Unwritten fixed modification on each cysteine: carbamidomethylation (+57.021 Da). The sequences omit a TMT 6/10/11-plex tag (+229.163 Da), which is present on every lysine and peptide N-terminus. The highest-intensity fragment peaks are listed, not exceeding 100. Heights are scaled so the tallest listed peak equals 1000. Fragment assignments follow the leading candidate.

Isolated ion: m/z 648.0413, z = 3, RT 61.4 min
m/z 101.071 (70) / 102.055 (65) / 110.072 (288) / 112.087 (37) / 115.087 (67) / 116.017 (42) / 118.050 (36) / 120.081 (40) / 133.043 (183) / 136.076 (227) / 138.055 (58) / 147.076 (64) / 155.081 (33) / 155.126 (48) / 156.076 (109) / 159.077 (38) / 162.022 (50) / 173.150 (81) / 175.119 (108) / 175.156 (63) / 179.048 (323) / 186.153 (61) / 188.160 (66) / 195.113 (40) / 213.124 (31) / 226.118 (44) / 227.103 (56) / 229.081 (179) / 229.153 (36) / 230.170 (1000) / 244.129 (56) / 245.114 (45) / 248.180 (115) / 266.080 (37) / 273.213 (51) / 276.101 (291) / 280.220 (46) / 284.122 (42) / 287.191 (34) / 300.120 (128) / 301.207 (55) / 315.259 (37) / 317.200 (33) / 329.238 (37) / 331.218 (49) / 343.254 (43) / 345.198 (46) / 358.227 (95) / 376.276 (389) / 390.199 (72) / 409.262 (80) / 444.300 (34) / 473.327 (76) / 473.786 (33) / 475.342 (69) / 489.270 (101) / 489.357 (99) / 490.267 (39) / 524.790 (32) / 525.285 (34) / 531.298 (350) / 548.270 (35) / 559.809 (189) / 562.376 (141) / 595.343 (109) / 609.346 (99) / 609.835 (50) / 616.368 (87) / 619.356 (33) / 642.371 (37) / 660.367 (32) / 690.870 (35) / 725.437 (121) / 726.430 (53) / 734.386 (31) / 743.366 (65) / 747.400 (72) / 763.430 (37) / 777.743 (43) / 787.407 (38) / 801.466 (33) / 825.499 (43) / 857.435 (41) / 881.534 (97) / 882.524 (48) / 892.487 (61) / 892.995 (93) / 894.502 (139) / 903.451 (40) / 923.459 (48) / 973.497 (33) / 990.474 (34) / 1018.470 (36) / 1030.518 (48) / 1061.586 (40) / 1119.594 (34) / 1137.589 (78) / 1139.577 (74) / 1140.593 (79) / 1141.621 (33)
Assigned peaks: 102.055 -> imm(E); 136.076 -> imm(Y); 230.170 -> cleaved tag; 376.276 -> y1; 409.262 -> b3(2+); 473.786 -> b4(2+); 475.342 -> y2; 490.267 -> y7-NH3(2+); 531.298 -> b5(2+); 559.809 -> b6(2+); 562.376 -> y3; 609.346 -> b7(2+); 642.371 -> prec-NH3(3+); 690.870 -> b8(2+); 725.437 -> y4; 734.386 -> b9(2+); 881.534 -> y6; 1061.586 -> b5
Top candidate: KTEEDGVYSVK - 99%
Mods: only the fixed ones | Chemical formula: C78[13C]12H147N16[15N]3O27 | Calculated mass: 1941.1027 Da | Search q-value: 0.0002 | Neutral mass: 1941.102 Da | Peptide ends: one end was not made by the enzyme | Order taken from the database: K1-E3

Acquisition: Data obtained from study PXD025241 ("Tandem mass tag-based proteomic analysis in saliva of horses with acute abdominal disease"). This sample is of Equus caballus origin. The study asks how the salivary proteome of horses changes with acute abdominal disease, to find possible biomarkers. Saliva from diseased horses and healthy horses was labelled with TMT 6-plex and run in multiplexed sets, each containing a pooled internal standard. Cleaved with trypsin. The instrument was Q Exactive Plus.